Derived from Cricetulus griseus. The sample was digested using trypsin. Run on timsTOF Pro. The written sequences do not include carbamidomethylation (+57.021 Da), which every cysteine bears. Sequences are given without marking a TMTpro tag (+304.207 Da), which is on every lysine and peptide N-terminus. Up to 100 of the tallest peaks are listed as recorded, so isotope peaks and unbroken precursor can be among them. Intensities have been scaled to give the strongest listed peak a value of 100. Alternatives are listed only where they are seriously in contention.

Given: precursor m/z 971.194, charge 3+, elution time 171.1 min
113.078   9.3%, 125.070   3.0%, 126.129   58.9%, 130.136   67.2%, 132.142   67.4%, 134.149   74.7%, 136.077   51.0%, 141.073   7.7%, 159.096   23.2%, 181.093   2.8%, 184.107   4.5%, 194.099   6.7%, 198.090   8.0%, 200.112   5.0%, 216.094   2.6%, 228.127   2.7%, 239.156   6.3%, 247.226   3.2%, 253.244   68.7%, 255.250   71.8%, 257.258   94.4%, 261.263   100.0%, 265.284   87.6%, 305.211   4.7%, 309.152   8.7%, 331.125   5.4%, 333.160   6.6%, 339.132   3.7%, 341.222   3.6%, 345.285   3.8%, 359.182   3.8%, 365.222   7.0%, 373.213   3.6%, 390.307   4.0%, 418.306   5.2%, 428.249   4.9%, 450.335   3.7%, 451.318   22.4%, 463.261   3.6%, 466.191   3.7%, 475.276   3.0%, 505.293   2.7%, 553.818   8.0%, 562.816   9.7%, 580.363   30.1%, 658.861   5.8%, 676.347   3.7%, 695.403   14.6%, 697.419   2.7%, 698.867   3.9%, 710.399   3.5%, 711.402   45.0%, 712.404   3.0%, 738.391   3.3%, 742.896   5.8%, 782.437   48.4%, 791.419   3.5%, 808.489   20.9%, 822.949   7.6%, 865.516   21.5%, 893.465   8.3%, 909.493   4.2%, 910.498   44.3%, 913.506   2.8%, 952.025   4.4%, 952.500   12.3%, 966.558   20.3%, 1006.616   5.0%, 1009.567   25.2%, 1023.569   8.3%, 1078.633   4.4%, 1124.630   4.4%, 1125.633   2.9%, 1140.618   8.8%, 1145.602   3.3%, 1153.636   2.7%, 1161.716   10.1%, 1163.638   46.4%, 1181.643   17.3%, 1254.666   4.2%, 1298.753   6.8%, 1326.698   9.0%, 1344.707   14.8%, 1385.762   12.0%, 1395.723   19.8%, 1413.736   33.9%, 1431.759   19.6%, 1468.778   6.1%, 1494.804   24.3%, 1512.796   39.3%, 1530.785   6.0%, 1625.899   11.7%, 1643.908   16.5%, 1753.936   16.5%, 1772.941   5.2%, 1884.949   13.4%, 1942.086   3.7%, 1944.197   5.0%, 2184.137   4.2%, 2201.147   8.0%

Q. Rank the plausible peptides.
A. IYNLGTGTGYSVLQMVQAMEK
Confidence: 0.99
Not ruled out: none in contention

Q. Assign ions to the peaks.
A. 126.129 tag reporter; 130.136 tag reporter; 132.142 tag reporter; 134.149 tag reporter; 136.077 imm(Y); 390.307 a1; 418.306 b1; 428.249 int(SVLQ); 451.318 y1; 505.293 y6(2+); 580.363 y2; 695.403 b3; 711.402 y3; 712.404 y3 isotope; 782.437 y4; 808.489 b4; 865.516 b5; 893.465 y5-NH3; 910.498 y5; 966.558 b6; 1009.567 y6; 1023.569 b7; 1124.630 b8; 1125.633 b8 isotope; 1140.618 y7; 1163.638 b9-H2O; 1181.643 b9; 1326.698 b10-H2O; 1344.707 b10; 1413.736 b11-H2O; 1431.759 b11; 1512.796 b12-H2O; 1530.785 b12; 1625.899 b13-H2O; 1643.908 b13; 1753.936 b14-H2O; 1884.949 b15-H2O; 2184.137 b18-NH3; 2201.147 b18

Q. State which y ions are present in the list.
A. y1, y2, y3, y4, y5, y6 and y7.